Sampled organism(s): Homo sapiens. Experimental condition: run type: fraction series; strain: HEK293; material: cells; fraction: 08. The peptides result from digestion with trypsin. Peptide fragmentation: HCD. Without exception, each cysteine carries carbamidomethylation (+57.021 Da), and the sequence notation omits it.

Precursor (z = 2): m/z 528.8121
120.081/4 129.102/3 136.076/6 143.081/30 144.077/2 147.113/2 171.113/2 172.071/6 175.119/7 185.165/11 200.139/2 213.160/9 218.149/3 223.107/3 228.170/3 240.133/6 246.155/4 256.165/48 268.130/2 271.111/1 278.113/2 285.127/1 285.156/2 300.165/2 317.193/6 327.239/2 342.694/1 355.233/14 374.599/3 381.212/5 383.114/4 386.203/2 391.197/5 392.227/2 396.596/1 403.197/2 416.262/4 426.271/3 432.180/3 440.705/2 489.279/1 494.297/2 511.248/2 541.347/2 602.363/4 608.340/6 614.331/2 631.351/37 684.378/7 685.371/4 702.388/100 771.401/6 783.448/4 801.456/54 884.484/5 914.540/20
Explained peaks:
m/z 175.119: y1
m/z 246.155: y2
m/z 317.193: y3
m/z 416.262: y4
m/z 631.351: y6
m/z 702.388: y7
m/z 801.456: y8
m/z 914.540: y9
m/z 143.081: b1
m/z 256.165: b2
m/z 355.233: b3
m/z 426.271: b4
m/z 300.165: y3-NH3
m/z 614.331: y6-NH3
m/z 684.378: y7-H2O
m/z 342.694: y7-H2O^2
m/z 783.448: y8-H2O
m/z 392.227: y8-H2O^2
m/z 228.170: a2
m/z 327.239: a3
m/z 171.113: VA internal
m/z 185.165: LV-CO internal
m/z 213.160: LV internal
m/z 285.156: NVA internal
m/z 386.203: VATN internal
Peptide call: (carb)-VLVATNVAAR
Chance of being right: 0.99
Formula: C45H81N15O14; Error: +0.9 ppm; Intensity explained: 79%; Backbone bonds with an ion: 8 of 9; Precursor neutral mass: 1055.610 Da; Residues the ladder does not order: T5-N6